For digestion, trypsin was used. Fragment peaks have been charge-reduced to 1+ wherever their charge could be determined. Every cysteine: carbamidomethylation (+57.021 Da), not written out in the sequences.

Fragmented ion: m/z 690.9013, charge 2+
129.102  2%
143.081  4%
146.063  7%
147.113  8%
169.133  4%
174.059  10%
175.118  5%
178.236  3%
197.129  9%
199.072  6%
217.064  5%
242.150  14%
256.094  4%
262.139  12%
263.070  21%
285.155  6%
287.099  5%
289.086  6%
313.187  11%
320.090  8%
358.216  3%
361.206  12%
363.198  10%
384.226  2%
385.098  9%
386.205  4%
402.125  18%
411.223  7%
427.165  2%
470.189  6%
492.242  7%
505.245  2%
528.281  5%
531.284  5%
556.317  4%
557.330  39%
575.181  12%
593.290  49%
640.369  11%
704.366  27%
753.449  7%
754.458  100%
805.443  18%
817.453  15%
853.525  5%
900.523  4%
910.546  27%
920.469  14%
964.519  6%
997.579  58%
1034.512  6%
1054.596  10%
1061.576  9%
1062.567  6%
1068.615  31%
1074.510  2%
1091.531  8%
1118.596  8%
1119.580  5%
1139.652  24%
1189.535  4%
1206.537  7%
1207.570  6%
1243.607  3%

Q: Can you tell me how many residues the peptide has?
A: Residue count: 15.

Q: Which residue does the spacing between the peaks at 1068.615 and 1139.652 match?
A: The residue mass of alanine (A) is 71.037, which matches the gap of 71.037.

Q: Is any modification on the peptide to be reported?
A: No reportable modification.

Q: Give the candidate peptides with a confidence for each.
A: AAVAASGVPALVQAR (firm, 99%)

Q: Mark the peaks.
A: 143.081 [b2] | 175.118 [y1] | 242.150 [b3] | 313.187 [b4] | 384.226 [b5] | 528.281 [b7] | 754.458 [y7] | 853.525 [y8] | 910.546 [y9] | 997.579 [y10] | 1068.615 [y11] | 1139.652 [y12]

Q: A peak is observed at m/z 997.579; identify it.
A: The ion y10 gives the peak at m/z 997.579; it corresponds to the last 10 residues (SGVPALVQAR), charge 1+.

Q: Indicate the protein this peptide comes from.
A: SFRICE_016607 (SFRICE_016607, A0A2H1VKL2, Spodoptera frugiperda), residues 129 to 143 (other genes whose proteins hold it: 1).